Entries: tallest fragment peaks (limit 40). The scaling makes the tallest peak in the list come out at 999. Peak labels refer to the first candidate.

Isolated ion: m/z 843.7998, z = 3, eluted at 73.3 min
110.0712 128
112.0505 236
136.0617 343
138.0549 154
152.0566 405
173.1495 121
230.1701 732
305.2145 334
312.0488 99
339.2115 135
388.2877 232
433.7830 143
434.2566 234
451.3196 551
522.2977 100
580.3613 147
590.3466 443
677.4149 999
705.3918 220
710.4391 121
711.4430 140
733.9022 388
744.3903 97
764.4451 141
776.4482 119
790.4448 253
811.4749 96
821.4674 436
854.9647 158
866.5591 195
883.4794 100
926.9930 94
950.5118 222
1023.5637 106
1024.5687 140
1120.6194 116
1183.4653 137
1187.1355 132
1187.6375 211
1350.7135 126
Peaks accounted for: 451.3196 y1; 580.3613 y2; 677.4149 y3; 339.2115 y3^2; 764.4451 y4; 821.4674 y5; 950.5118 y6; 1120.6194 y8; 1350.7135 y10; 434.2566 b1; 866.5591 b2; 433.7830 b2^2; 590.3466 b5^2; 705.3918 b7^2; 733.9022 b8^2; 790.4448 b9^2; 854.9647 b10^2; 883.4794 b11^2; 926.9930 b12^2; 305.2145 whole tag
Shortlist:
1) (tmtpro)-EK(tmtpro)PTDTEGLEGSPEK(tmtpro)	99%
Monoisotopic mass: 2528.3791 Da
Intensity explained: 59%
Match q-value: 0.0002
Protein: Protein phosphatase 1 regulatory subunit 12B (PPP1R12B, O60237)
Precursor neutral mass: 2528.378 Da
Residues whose order the peaks leave open: P3-D5, T6-E7

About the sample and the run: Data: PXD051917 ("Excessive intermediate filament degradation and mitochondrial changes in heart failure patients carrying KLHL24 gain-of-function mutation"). The sample was obtained from Homo sapiens. Digestion protease: trypsin. Acquisition: HCD on Orbitrap Exploris 480.